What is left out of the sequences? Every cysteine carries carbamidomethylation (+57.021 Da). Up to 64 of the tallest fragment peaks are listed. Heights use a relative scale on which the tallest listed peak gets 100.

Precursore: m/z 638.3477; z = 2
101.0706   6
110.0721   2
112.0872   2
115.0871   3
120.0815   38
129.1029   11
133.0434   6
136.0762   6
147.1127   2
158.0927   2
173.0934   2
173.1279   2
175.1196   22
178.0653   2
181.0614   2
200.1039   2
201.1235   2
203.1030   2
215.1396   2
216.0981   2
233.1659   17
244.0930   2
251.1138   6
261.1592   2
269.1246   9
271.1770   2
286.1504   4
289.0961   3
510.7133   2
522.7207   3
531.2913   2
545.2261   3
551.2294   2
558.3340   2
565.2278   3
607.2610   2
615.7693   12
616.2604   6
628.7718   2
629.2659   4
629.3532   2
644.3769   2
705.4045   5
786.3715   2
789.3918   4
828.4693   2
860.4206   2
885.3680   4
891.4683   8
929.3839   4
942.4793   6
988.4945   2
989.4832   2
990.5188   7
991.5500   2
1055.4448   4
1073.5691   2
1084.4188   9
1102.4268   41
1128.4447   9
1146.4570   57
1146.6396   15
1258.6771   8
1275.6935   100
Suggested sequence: ERVGEFAAQIR (confidence 99%)
Modifications: none | Precursor error: +6.0 ppm | Explained intensity: 26% | Bonds covered: 9 of 10 | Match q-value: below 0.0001 | Order not shown by the fragments: G4-E5
Interpreted peaks:
* 175.1196 = y1
* 558.3340 = y5
* 705.4045 = y6
* 891.4683 = y8
* 990.5188 = y9
* 1146.6396 = y10
* 286.1504 = b2
* 789.3918 = b7
* 860.4206 = b8
* 988.4945 = b9
* 158.0927 = y1-NH3
* 271.1770 = y2-NH3
* 269.1246 = b2-NH3
* 101.0706 = imm. Q
* 112.0872 = imm. R-NH3
* 120.0815 = imm. F

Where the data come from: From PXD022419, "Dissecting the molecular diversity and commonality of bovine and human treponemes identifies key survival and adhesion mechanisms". The sample: material: cell pellet. Digest: trypsin. Run on Q Exactive.